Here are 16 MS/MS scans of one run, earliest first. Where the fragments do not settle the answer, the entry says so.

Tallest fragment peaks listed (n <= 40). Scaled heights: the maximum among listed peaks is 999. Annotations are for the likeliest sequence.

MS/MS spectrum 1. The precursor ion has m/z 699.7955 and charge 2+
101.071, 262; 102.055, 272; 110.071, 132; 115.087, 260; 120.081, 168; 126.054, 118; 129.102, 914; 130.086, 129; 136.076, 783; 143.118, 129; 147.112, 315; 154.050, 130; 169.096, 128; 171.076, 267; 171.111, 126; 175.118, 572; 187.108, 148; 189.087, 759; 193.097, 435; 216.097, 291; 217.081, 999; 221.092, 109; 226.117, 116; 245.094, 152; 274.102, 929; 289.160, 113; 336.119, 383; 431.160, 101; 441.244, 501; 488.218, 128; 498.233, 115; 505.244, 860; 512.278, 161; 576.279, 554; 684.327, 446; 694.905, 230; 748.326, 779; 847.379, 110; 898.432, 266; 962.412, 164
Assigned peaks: 217.081 -> b2; 274.102 -> b3; 129.102 -> y1-H2O; 505.244 -> y4; 136.076 -> imm. Y; 748.326 -> y7; 189.087 -> a2; 576.279 -> y5; 441.244 -> y4-CH4SO; 684.327 -> y7-CH4SO; 193.097 -> int GY-CO; 336.119 -> int GYD; 147.112 -> y1; 102.055 -> imm. E; 962.412 -> y9; 512.278 -> y5-CH4SO; 245.094 -> int PM(ox); 130.086 -> y1-NH3; 488.218 -> y4-NH3; 169.096 -> int AP; 221.092 -> int GY; 431.160 -> int DAPM(ox)
Peptide: SEGYDVGDAPM(ox)NK
ID confidence: confident
Molecular formula: C57H87N15O24S | Source protein: magnesium chelatase (CHLH, B5Y3F4) | Residues whose order the peaks leave open: S1-E2, D5-V6, G7-D8, P10-N12

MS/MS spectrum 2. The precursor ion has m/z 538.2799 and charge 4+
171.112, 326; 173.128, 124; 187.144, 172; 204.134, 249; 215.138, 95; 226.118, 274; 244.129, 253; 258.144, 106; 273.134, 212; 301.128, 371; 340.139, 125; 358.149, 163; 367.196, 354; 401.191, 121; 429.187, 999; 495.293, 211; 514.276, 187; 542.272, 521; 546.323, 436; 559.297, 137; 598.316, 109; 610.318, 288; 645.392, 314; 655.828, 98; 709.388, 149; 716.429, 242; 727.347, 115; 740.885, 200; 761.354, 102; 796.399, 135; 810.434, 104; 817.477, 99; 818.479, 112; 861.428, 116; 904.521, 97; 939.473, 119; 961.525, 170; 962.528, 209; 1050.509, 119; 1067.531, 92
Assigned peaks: 429.187 -> b4; 542.272 -> b5; 301.128 -> b2; 367.196 -> y3; 610.318 -> y5; 244.129 -> int DK; 204.134 -> y2; 273.134 -> a2; 495.293 -> y4; 740.885 -> y13²⁺; 514.276 -> a5; 358.149 -> b3; 709.388 -> y6; 796.399 -> y14-NH3²⁺; 340.139 -> b3-H2O; 401.191 -> a4; 939.473 -> y8; 1050.509 -> y9-NH3; 727.347 -> b7; 598.316 -> y10²⁺; 810.434 -> y7; 655.828 -> y11²⁺; 1067.531 -> y9
Peptide: HYGALQGLDKQETVDKYGK
ID confidence: confident
Molecular formula: C95H148N26O31 | Source protein: Phosphoglycerate mutase (PGAM_6, B7FU06) | Residues whose order the peaks leave open: H1-Y2, G18-K19
Likely interfering peptide: LGSTAVGLQTK (2+, m/z 537.81): 171.112 -> b2; 258.144 -> b3; 546.323 -> y5; 645.392 -> y6; 716.429 -> y7; 817.477 -> y8; 961.525 -> y10

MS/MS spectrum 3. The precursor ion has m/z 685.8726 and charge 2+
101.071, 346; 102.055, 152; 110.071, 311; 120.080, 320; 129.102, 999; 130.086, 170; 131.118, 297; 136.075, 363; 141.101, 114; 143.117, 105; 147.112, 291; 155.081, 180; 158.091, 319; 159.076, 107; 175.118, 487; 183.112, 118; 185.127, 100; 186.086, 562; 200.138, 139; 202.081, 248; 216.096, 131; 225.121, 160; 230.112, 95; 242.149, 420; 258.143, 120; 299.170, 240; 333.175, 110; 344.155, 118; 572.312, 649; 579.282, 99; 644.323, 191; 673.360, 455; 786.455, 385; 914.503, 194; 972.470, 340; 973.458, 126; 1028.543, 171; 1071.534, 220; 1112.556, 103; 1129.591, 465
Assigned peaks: 572.312 -> y6; 175.118 -> y1; 1129.591 -> y11; 673.360 -> y7; 242.149 -> b2; 101.071 -> imm. Q; 158.091 -> y1-NH3; 914.503 -> y9; 1028.543 -> y10; 225.121 -> b2-NH3; 344.155 -> int QTN; 1112.556 -> y11-NH3; 230.112 -> int SAA
Peptide: LQTNQLTPSAAAR
ID confidence: confident
Molecular formula: C57H99N19O20 | Source protein: Uncharacterized protein (PTTT1_LOCUS3960, A0A8J9S292) | Residues whose order the peaks leave open: L1-Q2, Q5-L6, P8-A12

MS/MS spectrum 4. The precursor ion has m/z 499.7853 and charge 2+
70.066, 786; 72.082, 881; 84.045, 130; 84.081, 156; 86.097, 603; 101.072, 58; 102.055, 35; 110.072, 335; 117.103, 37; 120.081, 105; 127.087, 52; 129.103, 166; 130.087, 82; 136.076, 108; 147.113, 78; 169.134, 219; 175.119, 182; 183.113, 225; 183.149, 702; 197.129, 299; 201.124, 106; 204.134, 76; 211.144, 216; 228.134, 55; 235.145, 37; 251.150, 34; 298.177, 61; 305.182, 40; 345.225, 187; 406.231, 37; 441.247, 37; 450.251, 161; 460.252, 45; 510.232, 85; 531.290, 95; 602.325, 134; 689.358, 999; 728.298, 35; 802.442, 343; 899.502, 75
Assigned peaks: 689.358 -> y7; 72.082 -> imm. V; 70.066 -> imm. P; 183.149 -> int PI-CO; 86.097 -> imm. L/I; 802.442 -> y8; 197.129 -> b2; 183.113 -> int IS-H2O; 169.134 -> a2; 211.144 -> int PI; 345.225 -> y3; 175.119 -> y1; 450.251 -> y9²⁺; 602.325 -> y6; 201.124 -> int IS; 531.290 -> y5; 899.502 -> y9; 298.177 -> int PIS; 460.252 -> y4; 441.247 -> y9-H2O²⁺
Peptide: VPISAADVAR
ID confidence: confident
Molecular formula: C43H75N13O14 | Source protein: ribose-phosphate diphosphokinase (PTTT1_LOCUS5189, A0A8J9X026) | Residues whose order the peaks leave open: V8-A9

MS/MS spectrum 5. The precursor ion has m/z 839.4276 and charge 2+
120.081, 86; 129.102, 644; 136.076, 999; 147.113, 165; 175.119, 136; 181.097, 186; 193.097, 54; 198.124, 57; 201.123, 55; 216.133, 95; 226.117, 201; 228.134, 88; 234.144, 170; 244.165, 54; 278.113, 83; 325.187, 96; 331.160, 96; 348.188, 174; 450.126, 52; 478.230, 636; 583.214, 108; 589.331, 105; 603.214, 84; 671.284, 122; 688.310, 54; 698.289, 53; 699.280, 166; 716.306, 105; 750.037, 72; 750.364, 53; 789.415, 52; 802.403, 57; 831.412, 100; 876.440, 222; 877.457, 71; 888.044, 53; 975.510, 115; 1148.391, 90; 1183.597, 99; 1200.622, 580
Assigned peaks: 129.102 -> y1-H2O; 478.230 -> b4; 1200.622 -> y11; 876.440 -> y8; 226.117 -> int PQ; 348.188 -> y3; 234.144 -> y2; 147.113 -> y1; 975.510 -> y9; 589.331 -> y5; 1183.597 -> y11-NH3; 325.187 -> int PQV; 331.160 -> y3-NH3; 216.133 -> b2; 228.134 -> int QV; 120.081 -> imm. F; 802.403 -> b7; 198.124 -> b2-H2O; 789.415 -> y7
Peptide: KSFDPQVSAEQLNSK
ID confidence: confident
Molecular formula: C72H116N20O26 | Source protein: Fungal lipase-like domain-containing protein (PTTT1_LOCUS45453, A0A8J9XBH8) | Residues whose order the peaks leave open: K1-S2, F3-D4, P5-Q6, A9-E10, Q11-L12

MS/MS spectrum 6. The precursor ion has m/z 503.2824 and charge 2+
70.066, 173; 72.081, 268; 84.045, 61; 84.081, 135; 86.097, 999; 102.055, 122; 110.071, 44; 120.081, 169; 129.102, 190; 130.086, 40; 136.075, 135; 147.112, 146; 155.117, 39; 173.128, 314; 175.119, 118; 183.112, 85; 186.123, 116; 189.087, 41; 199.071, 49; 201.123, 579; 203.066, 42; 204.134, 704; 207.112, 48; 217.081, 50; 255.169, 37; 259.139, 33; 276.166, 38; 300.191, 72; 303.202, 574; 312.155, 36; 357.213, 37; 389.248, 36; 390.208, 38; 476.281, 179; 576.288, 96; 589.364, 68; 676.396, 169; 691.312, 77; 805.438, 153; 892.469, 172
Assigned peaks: 86.097 -> imm. L/I; 201.123 -> b2; 173.128 -> a2; 476.281 -> y4; 892.469 -> y8; 676.396 -> y6; 805.438 -> y7; 102.055 -> imm. E; 175.119 -> y1; 183.112 -> b2-H2O; 589.364 -> y5; 84.045 -> imm. E-H2O; 217.081 -> int SE; 199.071 -> int SE-H2O; 189.087 -> int SE-CO; 276.166 -> y2; 312.155 -> b3-H2O; 389.248 -> y3; 259.139 -> y2-NH3
Peptide: LSESISLTR
ID confidence: confident
Molecular formula: C42H76N12O16 | Source protein: Fasciclin domain-containing protein (PHATRDRAFT_54395, B7FXJ4) | Residues whose order the peaks leave open: none

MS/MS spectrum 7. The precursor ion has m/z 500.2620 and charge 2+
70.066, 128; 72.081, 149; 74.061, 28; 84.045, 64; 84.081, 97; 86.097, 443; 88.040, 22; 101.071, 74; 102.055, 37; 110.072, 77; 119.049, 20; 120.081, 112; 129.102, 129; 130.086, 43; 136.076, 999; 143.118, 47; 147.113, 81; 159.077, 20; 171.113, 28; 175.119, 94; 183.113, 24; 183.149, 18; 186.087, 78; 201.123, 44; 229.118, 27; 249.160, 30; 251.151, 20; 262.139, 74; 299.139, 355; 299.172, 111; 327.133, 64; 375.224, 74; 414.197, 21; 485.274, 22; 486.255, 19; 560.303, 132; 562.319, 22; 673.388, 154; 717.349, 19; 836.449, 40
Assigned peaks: 136.076 -> imm. Y; 86.097 -> imm. L/I; 299.139 -> a2; 673.388 -> y6; 560.303 -> y5; 129.102 -> y1-H2O; 299.172 -> int IGQ; 84.081 -> imm. K-NH3; 147.113 -> y1; 186.087 -> int GQ; 101.071 -> imm. Q; 262.139 -> y2; 375.224 -> y3; 84.045 -> imm. Q-NH3; 327.133 -> b2; 143.118 -> int IG-CO; 201.123 -> int LD-CO; 130.086 -> y1-NH3; 836.449 -> y7; 171.113 -> int IG; 229.118 -> int LD; 88.040 -> imm. D; 485.274 -> y4-H2O; 414.197 -> int GQLD; 486.255 -> y4-NH3
Peptide: YYIGQLDK
ID confidence: confident
Molecular formula: C47H70N10O14 | Source protein: Nitrate reductase (Q5EZ46) | Residues whose order the peaks leave open: G4-Q5

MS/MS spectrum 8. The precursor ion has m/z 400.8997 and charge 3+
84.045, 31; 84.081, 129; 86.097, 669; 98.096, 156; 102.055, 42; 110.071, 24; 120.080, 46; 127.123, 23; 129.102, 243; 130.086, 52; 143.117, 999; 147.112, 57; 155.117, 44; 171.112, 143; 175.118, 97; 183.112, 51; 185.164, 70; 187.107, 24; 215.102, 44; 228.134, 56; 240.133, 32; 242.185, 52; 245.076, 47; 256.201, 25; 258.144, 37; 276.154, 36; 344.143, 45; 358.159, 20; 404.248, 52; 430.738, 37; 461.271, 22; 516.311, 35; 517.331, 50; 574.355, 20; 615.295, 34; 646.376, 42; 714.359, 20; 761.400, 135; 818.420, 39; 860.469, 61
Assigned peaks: 86.097 -> imm. L/I; 761.400 -> y6; 860.469 -> y7; 228.134 -> int LGG; 344.143 -> y3-NH3; 430.738 -> y7²⁺; 256.201 -> a3
Peptide: ILGGVRMINID
ID confidence: tentative

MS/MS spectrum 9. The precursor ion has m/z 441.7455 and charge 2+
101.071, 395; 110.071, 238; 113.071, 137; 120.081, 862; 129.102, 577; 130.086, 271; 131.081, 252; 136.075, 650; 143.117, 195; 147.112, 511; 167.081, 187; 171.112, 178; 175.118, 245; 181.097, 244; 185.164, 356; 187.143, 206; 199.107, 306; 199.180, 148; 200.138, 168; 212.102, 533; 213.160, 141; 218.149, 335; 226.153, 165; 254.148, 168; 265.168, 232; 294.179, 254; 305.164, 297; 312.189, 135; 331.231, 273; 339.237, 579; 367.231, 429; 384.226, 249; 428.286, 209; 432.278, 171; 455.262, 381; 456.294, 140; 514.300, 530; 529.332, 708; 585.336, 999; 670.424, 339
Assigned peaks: 120.081 -> imm. F; 136.075 -> imm. Y; 175.118 -> y1; 200.138 -> a2
Peptide: NLYFGIR
ID confidence: tentative

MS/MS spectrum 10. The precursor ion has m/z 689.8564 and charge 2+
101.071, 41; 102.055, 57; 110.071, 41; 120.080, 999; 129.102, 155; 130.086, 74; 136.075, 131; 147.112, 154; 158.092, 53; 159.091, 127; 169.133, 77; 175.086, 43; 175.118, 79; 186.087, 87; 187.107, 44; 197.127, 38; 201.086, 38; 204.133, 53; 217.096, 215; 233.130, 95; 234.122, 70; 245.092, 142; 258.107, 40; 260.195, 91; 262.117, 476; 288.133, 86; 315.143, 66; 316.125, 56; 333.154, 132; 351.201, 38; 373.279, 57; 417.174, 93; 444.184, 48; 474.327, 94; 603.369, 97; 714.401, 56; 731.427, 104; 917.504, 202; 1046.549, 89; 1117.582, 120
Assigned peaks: 120.080 -> imm. F; 262.117 -> b2; 917.504 -> y7; 129.102 -> y1-H2O; 147.112 -> y1; 245.092 -> b2-NH3; 333.154 -> b3; 159.091 -> imm. W; 1117.582 -> y9; 731.427 -> y6; 603.369 -> y5; 474.327 -> y4; 260.195 -> y2; 1046.549 -> y8; 186.087 -> int NA; 130.086 -> y1-NH3; 234.122 -> a2; 315.143 -> b3-H2O; 102.055 -> imm. E; 373.279 -> y3; 714.401 -> y6-NH3; 316.125 -> b3-NH3; 158.092 -> int NA-CO; 444.184 -> b4-H2O; 101.071 -> imm. Q; 258.107 -> int QE; 201.086 -> int AE
Peptide: FNAEWQETLLK
ID confidence: confident
Molecular formula: C64H95N15O19 | Source protein: Clathrin light chain (PTTT1_LOCUS8506, A0A8J9T713) | Residues whose order the peaks leave open: F1-N2

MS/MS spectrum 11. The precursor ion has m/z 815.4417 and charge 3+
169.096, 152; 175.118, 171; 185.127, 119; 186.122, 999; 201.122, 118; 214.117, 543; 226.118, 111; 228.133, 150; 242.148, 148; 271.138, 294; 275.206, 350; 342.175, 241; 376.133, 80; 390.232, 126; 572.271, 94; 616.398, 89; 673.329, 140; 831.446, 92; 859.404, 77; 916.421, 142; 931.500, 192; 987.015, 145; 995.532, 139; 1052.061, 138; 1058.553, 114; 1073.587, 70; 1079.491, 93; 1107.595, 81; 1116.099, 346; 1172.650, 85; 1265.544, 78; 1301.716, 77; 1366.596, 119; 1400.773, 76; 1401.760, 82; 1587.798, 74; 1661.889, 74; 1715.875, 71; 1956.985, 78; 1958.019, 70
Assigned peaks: 186.122 -> a2; 214.117 -> b2; 275.206 -> y2; 1116.099 -> y20²⁺; 271.138 -> b3; 342.175 -> b4; 931.500 -> y16²⁺; 228.133 -> int LN; 242.148 -> int IQ; 987.015 -> y17-NH3²⁺; 995.532 -> y17²⁺; 1052.061 -> y18²⁺; 390.232 -> y3; 185.127 -> int AI; 201.122 -> int SL; 831.446 -> y14²⁺; 616.398 -> y5; 1172.650 -> y10; 1107.595 -> y20-NH3²⁺; 1400.773 -> y12; 1661.889 -> y14; 1073.587 -> y9
Peptide: NVGAIQSLNFVEVGREDLIDKK
ID confidence: confident
Molecular formula: C107H178N30O35 | Source protein: AAA+ ATPase domain-containing protein (PTTT1_LOCUS62, A0A8J9X0E9) | Residues whose order the peaks leave open: N1-V2, S7-L8, N9-F10, V11-E12, G14-D17

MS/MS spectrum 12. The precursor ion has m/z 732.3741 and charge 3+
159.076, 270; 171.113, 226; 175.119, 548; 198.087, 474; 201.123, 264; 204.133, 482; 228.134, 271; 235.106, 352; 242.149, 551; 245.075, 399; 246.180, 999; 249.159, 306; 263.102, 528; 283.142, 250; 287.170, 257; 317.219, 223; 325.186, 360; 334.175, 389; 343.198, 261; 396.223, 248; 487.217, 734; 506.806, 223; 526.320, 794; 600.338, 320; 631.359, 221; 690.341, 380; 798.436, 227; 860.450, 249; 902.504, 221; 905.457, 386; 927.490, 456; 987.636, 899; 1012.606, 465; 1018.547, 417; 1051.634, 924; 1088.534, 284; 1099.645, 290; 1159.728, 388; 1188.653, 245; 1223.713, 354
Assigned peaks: 204.133 -> y2; 198.087 -> b3-H2O; 1012.606 -> y9; 1099.645 -> y10; 159.076 -> b2; 506.806 -> y9²⁺; 317.219 -> y3
Peptide: ASGVDELSSSYSPDLEKIIGK
ID confidence: fairly confident
Molecular formula: C95H155N23O36 | Source protein: NAD(P)-binding domain-containing protein (PTTT1_LOCUS31397, A0A8J9SAC1) | Residues whose order the peaks leave open: A1-S2, G3-Y11, P13-I18, G20-K21

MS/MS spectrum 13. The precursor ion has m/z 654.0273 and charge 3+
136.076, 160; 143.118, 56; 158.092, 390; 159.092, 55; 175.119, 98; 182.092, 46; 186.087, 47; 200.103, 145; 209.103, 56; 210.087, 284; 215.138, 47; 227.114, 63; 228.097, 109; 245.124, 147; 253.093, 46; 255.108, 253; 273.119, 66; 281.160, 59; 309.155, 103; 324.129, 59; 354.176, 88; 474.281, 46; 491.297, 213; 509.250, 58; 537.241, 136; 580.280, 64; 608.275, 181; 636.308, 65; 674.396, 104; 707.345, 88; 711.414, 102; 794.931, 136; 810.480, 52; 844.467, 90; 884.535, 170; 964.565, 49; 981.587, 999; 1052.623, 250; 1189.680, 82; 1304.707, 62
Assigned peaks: 1052.623 -> b9; 711.414 -> b6; 810.480 -> b7
Peptide: RLVDLNVIEQC(cam)VNLFK
ID confidence: tentative

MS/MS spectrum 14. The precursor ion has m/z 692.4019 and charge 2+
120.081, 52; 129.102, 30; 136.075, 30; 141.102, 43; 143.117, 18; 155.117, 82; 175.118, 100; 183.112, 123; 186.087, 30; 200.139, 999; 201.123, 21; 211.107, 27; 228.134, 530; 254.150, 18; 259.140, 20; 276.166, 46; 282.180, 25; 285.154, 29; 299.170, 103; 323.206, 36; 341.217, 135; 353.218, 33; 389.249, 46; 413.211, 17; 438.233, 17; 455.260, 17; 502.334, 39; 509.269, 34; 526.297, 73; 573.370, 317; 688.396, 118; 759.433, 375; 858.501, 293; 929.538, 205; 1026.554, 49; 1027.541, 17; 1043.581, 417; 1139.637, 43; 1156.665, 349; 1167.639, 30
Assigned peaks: 200.139 -> a2; 228.134 -> b2; 1043.581 -> y10; 759.433 -> y7; 1156.665 -> y11; 573.370 -> y5; 858.501 -> y8; 929.538 -> y9; 341.217 -> b3; 688.396 -> y6; 299.170 -> int LNA; 175.118 -> y1; 526.297 -> b5; 1026.554 -> y10-NH3; 276.166 -> y2; 389.249 -> y3; 1139.637 -> y11-NH3; 502.334 -> y4; 323.206 -> b3-H2O; 509.269 -> b5-NH3; 186.087 -> int NA; 285.154 -> int NAV; 211.107 -> b2-NH3; 259.140 -> y2-NH3; 455.260 -> b4; 438.233 -> b4-NH3
Peptide: NILNAVADALLTR
ID confidence: confident
Molecular formula: C60H106N18O19 | Source protein: Delta-1-pyrroline-5-carboxylate synthase (P5CS, B7GBH2) | Residues whose order the peaks leave open: N1-I2

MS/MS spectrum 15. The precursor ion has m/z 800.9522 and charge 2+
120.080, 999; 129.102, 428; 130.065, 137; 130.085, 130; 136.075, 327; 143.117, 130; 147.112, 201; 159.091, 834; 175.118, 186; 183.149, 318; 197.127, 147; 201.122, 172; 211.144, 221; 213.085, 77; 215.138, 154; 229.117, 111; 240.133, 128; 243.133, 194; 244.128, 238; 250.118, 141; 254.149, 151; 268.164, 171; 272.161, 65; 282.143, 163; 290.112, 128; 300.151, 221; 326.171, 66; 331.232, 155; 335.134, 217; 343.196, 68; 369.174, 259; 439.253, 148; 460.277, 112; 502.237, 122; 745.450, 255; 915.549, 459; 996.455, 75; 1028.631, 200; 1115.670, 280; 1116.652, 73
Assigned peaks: 159.091 -> imm. W; 915.549 -> y9; 129.102 -> y1-H2O; 1115.670 -> y11; 745.450 -> y7; 300.151 -> b3; 147.112 -> y1; 1028.631 -> y10; 201.122 -> y2-NH3; 282.143 -> b3-H2O; 331.232 -> y3; 130.085 -> y1-NH3; 460.277 -> y4; 343.196 -> int GITA; 272.161 -> a3
Peptide: ADLWSLGITALELAK
ID confidence: confident
Molecular formula: C74H121N17O22 | Source protein: Protein kinase domain-containing protein (PTTT1_LOCUS27610, A0A8J9S6Z1) | Residues whose order the peaks leave open: A1-L3, G7-I8, T9-L11, L13-A14

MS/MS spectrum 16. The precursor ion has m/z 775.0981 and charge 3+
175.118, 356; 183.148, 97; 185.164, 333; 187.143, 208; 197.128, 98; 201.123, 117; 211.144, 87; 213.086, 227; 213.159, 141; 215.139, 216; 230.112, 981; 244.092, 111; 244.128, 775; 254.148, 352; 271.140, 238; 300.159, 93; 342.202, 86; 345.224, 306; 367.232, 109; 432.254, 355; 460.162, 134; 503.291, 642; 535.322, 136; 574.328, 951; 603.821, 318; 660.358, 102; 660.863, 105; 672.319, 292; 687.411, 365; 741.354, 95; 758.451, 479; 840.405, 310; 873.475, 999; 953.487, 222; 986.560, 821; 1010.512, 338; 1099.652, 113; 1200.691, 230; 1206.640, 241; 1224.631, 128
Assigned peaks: 873.475 -> y9; 230.112 -> int AAS; 574.328 -> y6; 986.560 -> y10; 503.291 -> y5; 758.451 -> y8; 687.411 -> y7; 175.118 -> y1; 432.254 -> y4; 1010.512 -> b10; 185.164 -> a2; 840.405 -> b8; 345.224 -> y3; 672.319 -> b6; 1206.640 -> b12-H2O; 1200.691 -> y12; 213.086 -> int DP; 953.487 -> b9; 215.139 -> int LT; 187.143 -> int LT-CO; 213.159 -> b2; 460.162 -> int SEQD; 1224.631 -> b12; 201.123 -> int LS; 1099.652 -> y11; 244.092 -> int QD; 197.128 -> int LT-H2O; 342.202 -> int ILD
Peptide: VLSEQDPALGLTILDALAASGLR
ID confidence: confident
Molecular formula: C102H175N27O34 | Source protein: tRNA (guanine(26)-N(2))-dimethyltransferase (PTTT1_LOCUS16618, A0A8J9T3D8) | Residues whose order the peaks leave open: V1-L2, S3-D6, P7-A8, G21-L22

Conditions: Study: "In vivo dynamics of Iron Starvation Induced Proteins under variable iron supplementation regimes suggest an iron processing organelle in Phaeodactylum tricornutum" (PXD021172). Organism(s): Phaeodactylum tricornutum. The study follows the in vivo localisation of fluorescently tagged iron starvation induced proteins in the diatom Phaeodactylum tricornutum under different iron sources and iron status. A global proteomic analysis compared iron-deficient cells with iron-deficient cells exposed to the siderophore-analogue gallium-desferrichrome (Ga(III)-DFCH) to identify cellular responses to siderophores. The sample was digested using trypsin. Run on Q Exactive Plus.